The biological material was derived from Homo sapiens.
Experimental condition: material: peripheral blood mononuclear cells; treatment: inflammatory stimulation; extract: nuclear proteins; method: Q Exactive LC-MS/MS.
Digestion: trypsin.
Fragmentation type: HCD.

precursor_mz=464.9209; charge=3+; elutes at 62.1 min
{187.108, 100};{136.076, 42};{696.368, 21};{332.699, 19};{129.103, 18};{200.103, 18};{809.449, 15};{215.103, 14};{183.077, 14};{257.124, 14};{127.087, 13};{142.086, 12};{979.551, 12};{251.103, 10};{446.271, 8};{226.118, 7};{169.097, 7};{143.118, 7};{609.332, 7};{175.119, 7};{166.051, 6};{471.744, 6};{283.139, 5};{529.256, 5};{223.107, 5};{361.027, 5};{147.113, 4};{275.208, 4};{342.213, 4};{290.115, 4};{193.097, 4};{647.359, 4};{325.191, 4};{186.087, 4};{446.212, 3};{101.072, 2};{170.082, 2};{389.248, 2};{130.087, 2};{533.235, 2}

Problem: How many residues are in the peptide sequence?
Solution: Peptide length = 13 residues.

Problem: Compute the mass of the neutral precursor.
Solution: It comes to 1391.741 Da, via (m/z − 1.00728) × 3.

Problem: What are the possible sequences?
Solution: DVAQGILSYGNKK
Match confidence: 0.99

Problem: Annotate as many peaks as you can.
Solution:
187.108: a2
136.076: immonium Y
696.368: y6
129.103: y1-H2O
200.103: internal AQ
809.449: y7
215.103: b2
257.124: internal AQG
979.551: y9
251.103: internal SY
446.271: y4
609.332: y5
223.107: internal SY-CO
147.113: y1
275.208: y2
186.087: internal QG
101.072: immonium Q
389.248: y3
130.087: y1-NH3

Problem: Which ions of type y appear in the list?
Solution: y1, y2, y3, y4, y5, y6, y7 and y9.